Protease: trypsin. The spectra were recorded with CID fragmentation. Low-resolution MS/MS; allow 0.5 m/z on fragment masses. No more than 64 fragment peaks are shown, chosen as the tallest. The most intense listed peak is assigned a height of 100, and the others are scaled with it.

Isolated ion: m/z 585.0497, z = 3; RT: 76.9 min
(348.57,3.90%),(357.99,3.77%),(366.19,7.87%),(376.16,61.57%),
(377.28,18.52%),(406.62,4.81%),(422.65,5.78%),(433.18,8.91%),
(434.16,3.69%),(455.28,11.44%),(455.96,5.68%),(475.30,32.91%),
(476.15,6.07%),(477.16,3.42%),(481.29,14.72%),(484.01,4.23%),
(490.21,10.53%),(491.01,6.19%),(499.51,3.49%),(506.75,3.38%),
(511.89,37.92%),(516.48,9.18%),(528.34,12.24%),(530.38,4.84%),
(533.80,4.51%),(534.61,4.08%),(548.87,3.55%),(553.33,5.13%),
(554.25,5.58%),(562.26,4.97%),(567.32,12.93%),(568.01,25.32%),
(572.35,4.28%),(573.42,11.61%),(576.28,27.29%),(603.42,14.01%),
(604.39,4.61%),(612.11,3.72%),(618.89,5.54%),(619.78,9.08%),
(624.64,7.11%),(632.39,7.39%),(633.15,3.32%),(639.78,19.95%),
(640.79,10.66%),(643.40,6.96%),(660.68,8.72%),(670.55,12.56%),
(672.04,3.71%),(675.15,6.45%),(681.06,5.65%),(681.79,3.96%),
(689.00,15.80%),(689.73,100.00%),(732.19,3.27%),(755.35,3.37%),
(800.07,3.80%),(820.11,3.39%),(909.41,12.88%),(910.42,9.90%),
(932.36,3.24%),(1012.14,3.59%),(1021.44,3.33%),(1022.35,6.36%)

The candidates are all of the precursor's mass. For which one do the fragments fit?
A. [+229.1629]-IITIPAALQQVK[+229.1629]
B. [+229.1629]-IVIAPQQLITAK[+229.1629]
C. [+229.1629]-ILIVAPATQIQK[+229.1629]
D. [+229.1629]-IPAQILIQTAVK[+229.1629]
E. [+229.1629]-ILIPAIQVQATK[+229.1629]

Chosen: A ([+229.1629]-IITIPAALQQVK[+229.1629]). A count of matched b and y ions gives 9 for A, 1 for B, 2 for C, 3 for D and 3 for E.

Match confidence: almost certain
Fragment annotation: y1 = 376.16, y1 M+1 = 377.28, b7^2 = 455.28, y2 = 475.30, y2 M+1 = 476.15, b8^2 = 511.89, b9^2 = 576.28, y3 = 603.42, y3 M+1 = 604.39, b10^2 = 639.78, b4 = 670.55, b11^2 = 689.73, b7 = 909.41